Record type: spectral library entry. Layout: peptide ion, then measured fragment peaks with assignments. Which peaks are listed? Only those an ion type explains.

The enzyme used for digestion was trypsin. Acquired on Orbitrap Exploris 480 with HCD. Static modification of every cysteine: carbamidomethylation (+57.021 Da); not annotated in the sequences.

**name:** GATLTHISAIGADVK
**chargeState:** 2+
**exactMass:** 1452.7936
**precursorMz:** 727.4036
101.071 : 11.1 (a2)
110.071 : 14.7 (H immonium)
129.065 : 5.8 (b2)
129.102 : 46.8 (y1-H2O)
130.086 : 22.8 (y1-NH3)
147.113 : 65.4 (y1)
201.123 : 10.1 (int. IS)
212.103 : 14.6 (b3-H2O)
215.138 : 15.5 (int. TL)
228.170 : 6.3 (y2-H2O)
230.113 : 46.8 (b3)
239.114 : 9.7 (int. TH)
242.149 : 25.8 (int. AIG)
244.093 : 8.8 (int. GAD)
246.181 : 93.0 (y2)
251.150 : 4.9 (int. HI)
313.187 : 15.8 (int. AIGA)
325.186 : 16.4 (b4-H2O)
343.199 : 11.4 (b4)
352.197 : 5.7 (int. LTH)
361.208 : 14.8 (y3)
416.248 : 6.1 (a5)
426.232 : 13.7 (b5-H2O)
444.244 : 11.1 (b5)
489.266 : 29.8 (y5)
505.784 : 26.3 (y10²⁺)
553.308 : 16.1 (a6)
556.307 : 22.6 (y11²⁺)
563.294 : 21.7 (b6-H2O)
581.302 : 34.4 (b6)
602.350 : 16.4 (y6)
612.850 : 8.2 (y12²⁺)
663.376 : 20.2 (y13²⁺)
666.395 : 14.1 (a7)
673.387 : 14.8 (y7)
676.380 : 10.9 (b7-H2O)
694.388 : 52.1 (b7)
718.400 : 35.1 (precursor-H2O²⁺)
760.418 : 100.0 (y8)
763.414 : 6.1 (b8-H2O)
781.423 : 14.9 (b8)
834.438 : 14.0 (b9-H2O)
852.454 : 19.8 (b9)
873.503 : 72.5 (y9)
965.537 : 34.9 (b10)
1010.561 : 74.5 (y10)
1022.566 : 9.2 (b11)
1093.599 : 14.1 (b12)
1111.604 : 71.9 (y11)
1190.605 : 6.1 (b13-H2O)
1208.626 : 73.6 (b13)
1307.696 : 20.0 (b14)
END
Certainty: 0.99

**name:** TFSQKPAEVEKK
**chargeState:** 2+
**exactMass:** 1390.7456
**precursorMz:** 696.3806
101.071 : 4.7 (Q immonium)
120.081 : 2.9 (F immonium)
129.103 : 74.2 (y1-H2O)
130.086 : 7.8 (y1-NH3)
147.113 : 22.8 (y1)
198.088 : 2.5 (int. SQ-H2O)
216.098 : 15.3 (int. SQ)
221.129 : 67.1 (a2)
249.123 : 40.1 (b2)
257.160 : 6.3 (int. QK)
257.195 : 4.2 (y2-H2O)
275.208 : 31.0 (y2)
298.140 : 3.6 (int. PAE)
318.145 : 2.8 (b3-H2O)
336.156 : 5.2 (b3)
344.193 : 9.0 (int. SQK)
386.239 : 2.6 (y3-H2O)
404.251 : 8.5 (y3)
446.201 : 11.4 (b4-H2O)
464.214 : 8.8 (b4)
503.319 : 9.4 (y4)
526.248 : 5.9 (int. PAEVE)
572.322 : 19.6 (y10²⁺)
592.308 : 7.1 (b5)
645.849 : 4.0 (y11²⁺)
654.346 : 11.5 (int. PAEVEK)
687.368 : 10.7 (precursor-H2O²⁺)
703.402 : 3.6 (y6)
782.443 : 5.4 (y7-H2O)
800.452 : 100.0 (y7)
889.438 : 4.5 (b8)
928.544 : 22.3 (y8)
988.512 : 7.7 (b9)
1056.597 : 5.3 (y9)
1117.541 : 19.2 (b10)
1143.639 : 29.7 (y10)
1245.663 : 8.0 (b11)
END
Certainty: 0.99

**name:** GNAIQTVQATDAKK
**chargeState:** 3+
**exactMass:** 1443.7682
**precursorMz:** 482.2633
101.071 : 46.6 (Q immonium)
129.102 : 66.2 (y1-H2O)
130.086 : 16.8 (y1-NH3)
144.076 : 9.5 (a2)
147.113 : 35.9 (y1)
155.044 : 31.6 (b2-NH3)
172.071 : 100.0 (b2)
225.097 : 7.9 (b3-H2O)
243.109 : 54.0 (b3)
313.184 : 8.5 (int. AIQ)
339.165 : 10.5 (b4-NH3)
346.245 : 13.0 (y3)
461.275 : 13.1 (y4)
536.295 : 36.1 (y10-H2O²⁺)
545.297 : 18.8 (y10²⁺)
562.319 : 24.5 (y5)
585.301 : 9.6 (b6)
601.841 : 13.2 (y11²⁺)
633.356 : 43.3 (y6)
637.353 : 9.8 (y12²⁺)
743.411 : 7.7 (y7-H2O)
761.415 : 64.3 (y7)
860.482 : 38.9 (y8)
961.528 : 38.6 (y9)
1089.582 : 9.7 (y10)
END
Certainty: 0.99

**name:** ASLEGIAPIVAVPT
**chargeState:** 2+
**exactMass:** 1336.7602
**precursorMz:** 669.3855
102.055 : 3.7 (y1-H2O)
159.076 : 1.9 (b2)
199.108 : 3.1 (y2-H2O)
217.118 : 100.0 (y2)
254.150 : 4.4 (b3-H2O)
282.182 : 2.2 (int. IAP)
300.156 : 2.0 (int. LEG)
310.212 : 7.1 (int. PIV)
316.187 : 2.1 (y3)
371.190 : 2.0 (int. EGIA)
381.249 : 12.2 (int. APIV)
458.226 : 3.2 (b5)
480.318 : 6.2 (int. PIVAV)
553.298 : 8.8 (b6-H2O)
571.310 : 5.6 (b6)
614.351 : 2.7 (a7)
624.336 : 5.2 (b7-H2O)
642.346 : 6.7 (b7)
739.400 : 2.7 (b8)
852.481 : 8.9 (b9)
951.547 : 4.5 (b10)
END
Certainty: 0.99

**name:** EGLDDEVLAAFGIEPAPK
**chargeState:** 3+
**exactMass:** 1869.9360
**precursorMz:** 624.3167
102.055 : 22.7 (a1)
120.081 : 100.0 (F immonium)
129.103 : 12.9 (y1-H2O)
147.112 : 16.7 (y1)
187.069 : 10.5 (b2)
243.134 : 10.3 (int. IE)
244.167 : 22.3 (y2)
286.140 : 32.0 (int. GLD)
412.256 : 34.2 (y4)
541.293 : 10.7 (y5)
641.242 : 13.2 (b6-H2O)
654.390 : 12.5 (y6)
711.401 : 55.3 (y7)
740.308 : 12.9 (b7-H2O)
758.321 : 25.8 (b7)
853.402 : 8.9 (b8-H2O)
858.467 : 30.5 (y8)
929.505 : 19.4 (y9)
942.431 : 12.2 (b9)
1000.554 : 13.2 (y10)
END
Certainty: 0.99